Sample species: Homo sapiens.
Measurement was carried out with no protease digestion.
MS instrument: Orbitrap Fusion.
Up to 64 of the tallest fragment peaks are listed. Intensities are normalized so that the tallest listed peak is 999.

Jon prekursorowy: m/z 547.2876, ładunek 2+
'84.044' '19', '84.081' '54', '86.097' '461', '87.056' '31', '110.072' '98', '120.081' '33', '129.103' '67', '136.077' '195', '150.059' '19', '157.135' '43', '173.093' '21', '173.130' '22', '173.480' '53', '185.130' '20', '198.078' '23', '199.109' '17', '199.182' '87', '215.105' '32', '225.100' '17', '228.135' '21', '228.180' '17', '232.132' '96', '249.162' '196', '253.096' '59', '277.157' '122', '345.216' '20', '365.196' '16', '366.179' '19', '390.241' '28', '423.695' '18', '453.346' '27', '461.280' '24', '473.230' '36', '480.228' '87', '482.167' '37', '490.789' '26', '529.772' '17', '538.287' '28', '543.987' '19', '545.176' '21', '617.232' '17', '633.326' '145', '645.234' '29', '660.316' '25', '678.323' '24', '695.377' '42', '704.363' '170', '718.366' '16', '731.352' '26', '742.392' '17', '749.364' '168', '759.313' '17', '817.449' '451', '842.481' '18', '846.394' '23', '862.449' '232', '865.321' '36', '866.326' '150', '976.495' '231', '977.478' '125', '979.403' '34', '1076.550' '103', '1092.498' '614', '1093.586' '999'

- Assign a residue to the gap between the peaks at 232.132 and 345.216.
  The spacing of 113.084 matches leucine or isoleucine (L/I), whose residue mass is 113.084.

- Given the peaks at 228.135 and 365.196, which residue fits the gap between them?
  With a residue mass of 137.059, histidine (H) matches the gap of 137.061.

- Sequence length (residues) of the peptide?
  It contains 10 residues.

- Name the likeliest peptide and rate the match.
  {"NLHDPTALNV": "high"}

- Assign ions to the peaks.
  232.132 y2
345.216 y3
228.135 b2
365.196 b3
480.228 b4
678.323 b6
749.364 b7
862.449 b8
976.495 b9
215.105 y2-NH3
660.316 b6-H2O
731.352 b7-H2O
366.179 b7-H2O 2+
87.056 a1
538.287 parent-H2O 2+
86.097 immonium L/I
110.072 immonium H

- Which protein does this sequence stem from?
  Caskin-2 (CASKIN2, Q8WXE0), residues 294 to 303.